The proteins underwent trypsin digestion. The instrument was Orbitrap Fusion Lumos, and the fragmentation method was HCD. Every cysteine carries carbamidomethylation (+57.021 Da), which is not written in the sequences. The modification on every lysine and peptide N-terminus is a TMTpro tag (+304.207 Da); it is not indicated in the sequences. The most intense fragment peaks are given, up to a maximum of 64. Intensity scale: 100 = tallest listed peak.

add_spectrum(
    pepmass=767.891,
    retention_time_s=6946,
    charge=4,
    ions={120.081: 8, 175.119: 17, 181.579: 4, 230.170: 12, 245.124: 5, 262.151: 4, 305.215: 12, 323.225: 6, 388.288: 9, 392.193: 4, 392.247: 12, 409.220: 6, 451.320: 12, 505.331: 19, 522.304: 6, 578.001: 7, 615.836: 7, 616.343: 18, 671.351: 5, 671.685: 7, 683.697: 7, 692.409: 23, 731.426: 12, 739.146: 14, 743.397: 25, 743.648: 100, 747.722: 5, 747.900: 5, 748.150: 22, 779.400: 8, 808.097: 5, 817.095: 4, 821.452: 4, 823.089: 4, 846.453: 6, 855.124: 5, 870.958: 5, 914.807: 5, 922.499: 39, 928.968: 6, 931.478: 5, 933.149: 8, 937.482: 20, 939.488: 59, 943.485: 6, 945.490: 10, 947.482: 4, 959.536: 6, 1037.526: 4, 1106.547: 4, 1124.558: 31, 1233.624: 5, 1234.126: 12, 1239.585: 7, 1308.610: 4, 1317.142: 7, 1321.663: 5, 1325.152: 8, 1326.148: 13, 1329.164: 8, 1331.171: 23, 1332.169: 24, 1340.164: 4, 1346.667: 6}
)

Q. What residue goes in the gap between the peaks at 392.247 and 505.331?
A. Peak-to-peak difference 113.084; matches leucine or isoleucine (L/I), residue mass 113.084.

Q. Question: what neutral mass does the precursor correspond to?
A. Take the m/z, subtract 1.00728, multiply what remains by 4, and you get 3067.535 Da.

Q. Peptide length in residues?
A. Number of residues: 21.

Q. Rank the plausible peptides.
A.
1. SLPELDRDKS[+79.9663]DSDTEGLLFSR	95%

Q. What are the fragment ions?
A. {"120.081": "imm F", "175.119": "y1", "245.124": "y2-NH3", "262.151": "y2", "305.215": "intact tag", "392.193": "y3-NH3", "392.247": "b1", "409.220": "y3", "505.331": "b2", "522.304": "y4", "615.836": "b8²⁺", "692.409": "y6", "731.426": "b4", "743.397": "parent-H3PO4⁴⁺", "821.452": "y7", "870.958": "y13-H3PO4²⁺", "922.499": "y8", "959.536": "b6", "1037.526": "y9", "1106.547": "y10-H2O", "1124.558": "y10", "1233.624": "y19-H3PO4²⁺", "1234.126": "y19-H3PO4²⁺ isotope", "1239.585": "y11", "1308.610": "y12-H3PO4", "1321.663": "b18-H2O²⁺"}

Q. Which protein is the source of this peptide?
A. Band 4.1-like protein 1 (EPB41L1, Q9H4G0), residues 639 to 659.

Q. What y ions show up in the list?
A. y1, y2, y3, y4, y6, y7, y8, y9, y10 and y11.

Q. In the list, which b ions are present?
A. b1, b2, b4, b6 and b8.